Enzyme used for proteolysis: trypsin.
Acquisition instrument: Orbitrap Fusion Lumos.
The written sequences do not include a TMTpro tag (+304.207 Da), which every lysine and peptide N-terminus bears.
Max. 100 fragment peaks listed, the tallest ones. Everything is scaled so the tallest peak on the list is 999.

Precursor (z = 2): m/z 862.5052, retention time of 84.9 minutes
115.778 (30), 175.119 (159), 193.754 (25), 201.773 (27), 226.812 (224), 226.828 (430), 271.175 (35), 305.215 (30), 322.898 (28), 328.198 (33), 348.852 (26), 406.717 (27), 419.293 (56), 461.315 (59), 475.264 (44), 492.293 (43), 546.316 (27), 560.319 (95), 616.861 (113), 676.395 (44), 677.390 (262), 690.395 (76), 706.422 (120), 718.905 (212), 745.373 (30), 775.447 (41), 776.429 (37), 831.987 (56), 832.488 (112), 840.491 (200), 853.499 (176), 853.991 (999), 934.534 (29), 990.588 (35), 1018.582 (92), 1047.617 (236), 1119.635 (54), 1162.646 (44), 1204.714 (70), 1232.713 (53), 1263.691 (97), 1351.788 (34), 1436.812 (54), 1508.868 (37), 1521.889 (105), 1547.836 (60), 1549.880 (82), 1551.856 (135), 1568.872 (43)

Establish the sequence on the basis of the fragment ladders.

The precursor appears at m/z 862.5052 with charge 2+; its neutral mass is 1722.996 Da.

Stepping through the y ions from the C-terminus, beginning from water plus a proton (19.018):
y1 175.119: +156.101 = R
y 492.293: +317.174 = an unread stretch
y 706.422: +214.129 = a gap that may be L/I + T (this step gives no order)
y 934.534: +228.112 = a gap that may be D + L/I, or E + V, or M + P (this step gives no order)
y 1047.617: +113.083 = L/I
y 1162.646: +115.029 = D
y 1263.691: +101.045 = T
MH+ - last y ion: 460.31 = R with the terminal +304.21

The b series is read from the N-terminus and starts from a proton (1.007):
b1 461.315: +460.308 = R with the terminal +304.21
b3 677.390: +216.075 = a gap that may be C + L/I, or D + T, or E + S (this step gives no order)
b 1018.582: +341.192 = an unread stretch
b 1119.635: +101.053 = T
b 1232.713: +113.078 = L/I
b 1436.812: +204.099 = a gap that may be F + G (this step gives no order)
b 1549.880: +113.068 = L/I
From the final b ion to the full peptide (MH+, water subtracted): 156.11 = R

That gives RTDL<gap 228.112>TL<gap 204.099>LR; these steps do not settle the rest. L stands for leucine or isoleucine, which have the same mass.

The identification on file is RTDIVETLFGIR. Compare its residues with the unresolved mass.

228.112 Da is VE, whose residues add up to 228.111.
204.099 Da is FG, whose residues add up to 204.090.
Whole peptide: calculated 1722.995 Da, measured 1722.996.

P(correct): 0.99
Matched peaks: 853.991: precursor-NH3++; 677.390: b(3); 1047.617: y(9); 718.905: b(10)++; 853.499: precursor-H2O++; 175.119: y(1); 706.422: y(6); 616.861: b(8)++; 1521.889: a(11); 1263.691: y(11); 560.319: b(7)++; 1018.582: b(6); 1549.880: b(11); 690.395: b(9)++; 1204.714: a(8); 461.315: b(1); 1119.635: b(7); 1436.812: b(10); 1232.713: b(8); 1162.646: y(10); 475.264: y(4)-NH3; 492.293: y(4); 775.447: b(11)++; 271.175: y(2)-NH3; 990.588: a(6); 328.198: y(3)-NH3; 305.215: cleaved tag; 934.534: y(8)